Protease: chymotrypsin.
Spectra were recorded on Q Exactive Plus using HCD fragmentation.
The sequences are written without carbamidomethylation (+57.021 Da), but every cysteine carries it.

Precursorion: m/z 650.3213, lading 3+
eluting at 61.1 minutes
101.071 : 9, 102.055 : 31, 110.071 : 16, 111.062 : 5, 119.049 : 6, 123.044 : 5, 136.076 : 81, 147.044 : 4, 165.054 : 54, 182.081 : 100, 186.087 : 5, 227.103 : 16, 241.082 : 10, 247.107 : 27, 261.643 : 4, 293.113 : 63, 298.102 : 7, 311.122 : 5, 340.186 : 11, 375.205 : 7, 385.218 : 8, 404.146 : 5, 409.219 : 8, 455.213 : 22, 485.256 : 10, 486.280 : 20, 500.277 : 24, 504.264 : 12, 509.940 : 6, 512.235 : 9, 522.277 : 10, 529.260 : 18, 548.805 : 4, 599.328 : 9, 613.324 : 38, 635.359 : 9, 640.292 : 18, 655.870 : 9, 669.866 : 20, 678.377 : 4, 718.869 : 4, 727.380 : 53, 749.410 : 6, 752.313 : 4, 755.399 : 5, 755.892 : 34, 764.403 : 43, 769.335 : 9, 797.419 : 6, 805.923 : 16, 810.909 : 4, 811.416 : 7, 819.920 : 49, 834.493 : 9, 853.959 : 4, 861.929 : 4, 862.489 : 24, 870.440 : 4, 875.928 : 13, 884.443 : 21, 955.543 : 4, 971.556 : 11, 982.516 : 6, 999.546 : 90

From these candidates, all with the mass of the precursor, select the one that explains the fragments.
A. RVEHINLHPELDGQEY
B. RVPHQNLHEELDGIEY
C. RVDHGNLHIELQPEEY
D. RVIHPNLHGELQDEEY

A fits best.

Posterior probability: 0.99
Annotated peaks: 101.07 = immonium Q, 102.06 = immonium E, 110.07 = immonium H, 136.08 = immonium Y, 182.08 = y1, 186.09 = int GQ, 227.10 = int PE, 261.64 = b4^2+, 293.11 = y2-H2O, 311.12 = y2, 340.19 = int PEL, 375.21 = b6^2+, 385.22 = b3, 455.21 = int PELD, 500.28 = b8^2+, 504.26 = b4-H2O, 512.24 = int PELDG, 522.28 = b4, 548.81 = b9^2+, 613.32 = b10^2+, 635.36 = b5, 640.29 = int PELDGQ, 669.87 = b11^2+, 718.87 = b12-NH3^2+, 727.38 = b12^2+, 749.41 = b6, 755.89 = b13^2+, 810.91 = b14-H2O^2+, 811.42 = b14-H2O^2+ isotope, 819.92 = b14^2+, 834.49 = a7, 862.49 = b7, 875.93 = b15-NH3^2+, 884.44 = b15^2+, 971.56 = a8, 982.52 = b8-NH3, 999.55 = b8